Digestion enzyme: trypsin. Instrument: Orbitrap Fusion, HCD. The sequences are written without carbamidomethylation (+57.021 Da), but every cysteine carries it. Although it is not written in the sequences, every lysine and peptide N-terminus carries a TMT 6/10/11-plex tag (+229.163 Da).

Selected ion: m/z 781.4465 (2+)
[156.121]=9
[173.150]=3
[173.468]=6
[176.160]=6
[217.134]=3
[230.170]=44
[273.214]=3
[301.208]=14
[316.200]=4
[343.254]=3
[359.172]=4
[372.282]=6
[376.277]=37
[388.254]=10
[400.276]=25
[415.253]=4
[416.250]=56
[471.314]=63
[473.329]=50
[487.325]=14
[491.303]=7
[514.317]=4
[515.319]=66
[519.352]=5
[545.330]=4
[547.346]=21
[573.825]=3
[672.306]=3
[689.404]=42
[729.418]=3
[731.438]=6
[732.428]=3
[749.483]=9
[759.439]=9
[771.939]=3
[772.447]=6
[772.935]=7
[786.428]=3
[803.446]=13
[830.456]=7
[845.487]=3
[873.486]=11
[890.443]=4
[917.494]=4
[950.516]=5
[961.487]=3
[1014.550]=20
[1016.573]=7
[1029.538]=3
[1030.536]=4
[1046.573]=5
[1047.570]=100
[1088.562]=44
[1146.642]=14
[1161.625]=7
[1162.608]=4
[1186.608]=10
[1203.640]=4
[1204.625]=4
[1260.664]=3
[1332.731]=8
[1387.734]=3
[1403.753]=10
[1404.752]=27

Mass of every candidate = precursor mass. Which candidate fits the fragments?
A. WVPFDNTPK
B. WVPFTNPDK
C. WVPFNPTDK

Option C: WVPFNPTDK. b and y ions that find a matching peak: 11 for A, 11 for B and 13 for C.

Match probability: 0.99
Peaks accounted for:
m/z 230.170: tag ion
m/z 359.172: internal-PFN
m/z 376.277: y1
m/z 388.254: a1
m/z 416.250: b1
m/z 487.325: a2
m/z 491.303: y2
m/z 515.319: b2
m/z 573.825: y8 2+
m/z 689.404: y4
m/z 759.439: b4
m/z 772.935: precursor-NH3 2+
m/z 786.428: y5-NH3
m/z 803.446: y5
m/z 845.487: a5
m/z 873.486: b5
m/z 950.516: y6
m/z 1030.536: y7-NH3
m/z 1047.570: y7
m/z 1146.642: y8
m/z 1186.608: b8